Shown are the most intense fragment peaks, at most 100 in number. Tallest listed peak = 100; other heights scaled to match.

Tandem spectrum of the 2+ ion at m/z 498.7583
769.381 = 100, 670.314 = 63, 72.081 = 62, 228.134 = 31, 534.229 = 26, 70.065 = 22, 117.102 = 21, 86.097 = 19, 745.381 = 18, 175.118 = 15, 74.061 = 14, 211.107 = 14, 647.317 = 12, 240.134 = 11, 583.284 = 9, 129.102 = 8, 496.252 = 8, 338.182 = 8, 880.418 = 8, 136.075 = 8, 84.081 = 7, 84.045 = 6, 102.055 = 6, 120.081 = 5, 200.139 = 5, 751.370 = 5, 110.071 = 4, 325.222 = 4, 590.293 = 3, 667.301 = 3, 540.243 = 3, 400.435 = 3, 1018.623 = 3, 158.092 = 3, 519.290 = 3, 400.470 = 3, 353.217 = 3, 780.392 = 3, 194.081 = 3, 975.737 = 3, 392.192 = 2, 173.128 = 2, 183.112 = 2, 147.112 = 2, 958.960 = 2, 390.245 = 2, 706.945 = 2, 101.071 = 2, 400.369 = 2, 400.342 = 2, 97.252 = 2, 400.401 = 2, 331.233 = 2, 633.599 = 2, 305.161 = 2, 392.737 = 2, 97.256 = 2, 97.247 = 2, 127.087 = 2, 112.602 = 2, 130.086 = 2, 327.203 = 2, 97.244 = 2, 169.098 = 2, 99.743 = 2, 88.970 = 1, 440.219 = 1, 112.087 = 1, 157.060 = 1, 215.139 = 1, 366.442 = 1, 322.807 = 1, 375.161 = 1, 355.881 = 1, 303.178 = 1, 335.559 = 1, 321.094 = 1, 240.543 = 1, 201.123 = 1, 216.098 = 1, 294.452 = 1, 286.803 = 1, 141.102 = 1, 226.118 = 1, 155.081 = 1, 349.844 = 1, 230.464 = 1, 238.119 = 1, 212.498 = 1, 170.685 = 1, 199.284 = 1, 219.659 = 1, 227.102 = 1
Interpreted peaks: 175.118 = y1, 496.252 = y4, 583.284 = y5, 670.314 = y6, 769.381 = y7, 228.134 = b2, 327.203 = b3, 158.092 = y1-NH3, 305.161 = y2-NH3, 392.192 = y3-NH3, 751.370 = y7-H2O, 880.418 = y8-NH3, 440.219 = y8-H2O 2+, 211.107 = b2-NH3, 200.139 = a2, 72.081 = V immonium, 84.045 = Q-NH3 immonium, 101.071 = Q immonium, 112.087 = R-NH3 immonium, 120.081 = F immonium
Possible sequences:
1. VQVSSSSFR: very strong
Theoretical neutral mass: 995.5036 Da | Cleavages seen: 5 of 8 | Observed mass: 995.502 Da | Residues the ladder does not order: V1-Q2, S6-F8
Likely also present: RFDDLTPEESKR (3+, m/z 498.25): 390.245 = y3, 519.290 = y4, 534.229 = b4, 647.317 = b5, 745.381 = y6

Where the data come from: The sample originates from Schistosoma mansoni. Conditions of this sample: material: esophageal fragment of adult worm; time: adult, 45 days after mouse infection. Proteins were proteolysed with trypsin. The instrument in this experiment was Q Exactive HF.